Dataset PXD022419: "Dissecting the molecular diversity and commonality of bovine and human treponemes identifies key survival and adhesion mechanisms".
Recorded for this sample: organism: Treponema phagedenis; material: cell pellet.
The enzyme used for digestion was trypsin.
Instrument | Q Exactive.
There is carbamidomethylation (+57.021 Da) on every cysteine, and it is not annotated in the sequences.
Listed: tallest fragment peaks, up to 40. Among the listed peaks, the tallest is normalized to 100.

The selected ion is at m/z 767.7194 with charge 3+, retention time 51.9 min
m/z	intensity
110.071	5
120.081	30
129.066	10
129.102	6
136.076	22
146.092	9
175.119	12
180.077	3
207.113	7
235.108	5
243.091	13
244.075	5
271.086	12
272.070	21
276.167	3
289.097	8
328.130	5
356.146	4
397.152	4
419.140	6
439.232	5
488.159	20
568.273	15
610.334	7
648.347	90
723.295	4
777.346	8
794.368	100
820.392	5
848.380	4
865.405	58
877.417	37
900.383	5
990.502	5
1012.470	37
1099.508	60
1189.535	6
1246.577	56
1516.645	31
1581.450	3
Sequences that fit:
#1 YPVIHPQGNFGTIGGDPAAAYR (confidence 90%)
Monoisotopic mass: 2300.1338 Da | Explained intensity: 29% | Bond coverage: 6 of 21 | Stretches of unproven order: Y1-H5, P6-T12, G15-D16, P17-Y21
Annotated peaks: {"y(1) +R": 175.119, "y(6)": 648.347, "y(8) +GD": 820.392, "y(9) +G": 877.417, "y(10) +I": 990.502, "b(5)": 610.334, "immonium H": 110.071, "immonium F": 120.081, "immonium Y": 136.076}
Apparently also in the isolation window: QCFSFAPEEYTR [z=2] - y(2) 276.167, b(2) 289.097, y(3) 439.232, y(4) 568.273, y(6) 794.368, y(7) 865.405, y(8) 1012.470, y(9) 1099.508, y(10) 1246.577